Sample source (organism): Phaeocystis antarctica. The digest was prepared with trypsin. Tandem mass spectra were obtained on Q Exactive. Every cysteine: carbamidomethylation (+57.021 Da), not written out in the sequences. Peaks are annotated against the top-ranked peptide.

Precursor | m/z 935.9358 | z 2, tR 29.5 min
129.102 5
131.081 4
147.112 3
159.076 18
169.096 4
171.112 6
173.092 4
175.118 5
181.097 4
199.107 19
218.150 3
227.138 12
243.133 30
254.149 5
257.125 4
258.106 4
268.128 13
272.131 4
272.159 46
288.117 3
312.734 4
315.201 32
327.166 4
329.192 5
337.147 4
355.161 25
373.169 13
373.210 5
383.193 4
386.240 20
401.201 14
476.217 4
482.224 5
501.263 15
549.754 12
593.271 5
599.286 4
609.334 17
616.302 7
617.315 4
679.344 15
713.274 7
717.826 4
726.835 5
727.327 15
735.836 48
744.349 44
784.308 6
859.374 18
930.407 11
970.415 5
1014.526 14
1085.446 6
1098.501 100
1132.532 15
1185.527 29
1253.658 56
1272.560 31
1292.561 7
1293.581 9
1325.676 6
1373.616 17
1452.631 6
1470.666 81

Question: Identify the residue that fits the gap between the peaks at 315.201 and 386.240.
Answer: Observed difference: 71.039. Matching residue: alanine (A). Residue mass: 71.037.

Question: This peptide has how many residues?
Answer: It has 20 residues.

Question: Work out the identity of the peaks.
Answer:
mz,ion
1098.501,y(12)
1470.666,y(16)
735.836,y(16)++
272.159,b(3)
744.349,y(8)
315.201,y(3)
1272.560,y(14)
243.133,int(LE)
1185.527,y(13)
355.161,int(PAAD)
386.240,y(4)
199.107,int(PT)
159.076,b(2)
859.374,y(9)
1373.616,y(15)
727.327,y(8)-NH3
501.263,y(5)
401.201,b(4)
373.169,int(PTSS)
549.754,y(12)++
930.407,y(10)
171.112,int(PT-CO)
254.149,b(3)-H2O
593.271,y(13)++
726.835,y(16)-H2O++
129.102,y(1)-H2O
181.097,int(PT-H2O)
383.193,b(4)-H2O
169.096,int(PA)
327.166,int(SPAA)
131.081,a(2)
258.106,int(AAD)
147.112,y(1)
218.150,y(2)

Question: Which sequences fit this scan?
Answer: SALEPTSSPAADGADDAPAK
Chance of being right: 0.99

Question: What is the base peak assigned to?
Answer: That's y(12) at m/z 1098.501, in other words the last 12 residues (PAADGADDAPAK), charge 1+.